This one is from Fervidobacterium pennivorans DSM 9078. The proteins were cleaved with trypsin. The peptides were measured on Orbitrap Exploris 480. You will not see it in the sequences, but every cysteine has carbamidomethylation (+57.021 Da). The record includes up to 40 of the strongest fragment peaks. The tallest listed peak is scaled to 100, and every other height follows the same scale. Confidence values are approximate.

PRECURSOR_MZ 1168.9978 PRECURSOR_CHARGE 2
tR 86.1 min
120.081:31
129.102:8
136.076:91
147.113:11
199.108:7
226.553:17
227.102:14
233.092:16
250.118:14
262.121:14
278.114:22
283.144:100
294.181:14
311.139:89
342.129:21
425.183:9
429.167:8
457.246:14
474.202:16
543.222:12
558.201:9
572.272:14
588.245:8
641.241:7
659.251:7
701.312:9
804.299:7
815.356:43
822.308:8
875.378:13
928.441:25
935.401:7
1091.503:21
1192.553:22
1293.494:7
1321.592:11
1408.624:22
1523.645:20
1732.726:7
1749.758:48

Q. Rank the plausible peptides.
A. {"YFYNPEDSETYINEDYFK": "confident, 99%"}

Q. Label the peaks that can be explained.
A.
ion	m/z
a2	283.144
immonium Y	136.076
b2	311.139
y14	1749.758
y6	815.356
immonium F	120.081
y7	928.441
y9	1192.553
int. YN	278.114
y11	1408.624
y8	1091.503
int. PED	342.129
y12	1523.645
b3	474.202
y2	294.181
y3	457.246
int. PE	227.102
y4	572.272
int. YN-CO	250.118
y14²⁺	875.378
y1	147.113
y10	1321.592
int. PEDSE	558.201
y5	701.312
int. FYN	425.183
y1-H2O	129.102
b4	588.245
int. PE-CO	199.108
int. PEDSET	659.251
y14-NH3	1732.726

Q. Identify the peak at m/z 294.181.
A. The peak at m/z 294.181 is y2: the last 2 residues (FK), charge 1+.

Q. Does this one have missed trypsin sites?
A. No, none.

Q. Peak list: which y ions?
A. y1, y2, y3, y4, y5, y6, y7, y8, y9, y10, y11, y12 and y14.

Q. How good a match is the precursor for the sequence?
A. Computed m/z 1168.9971, giving +0.6 ppm error.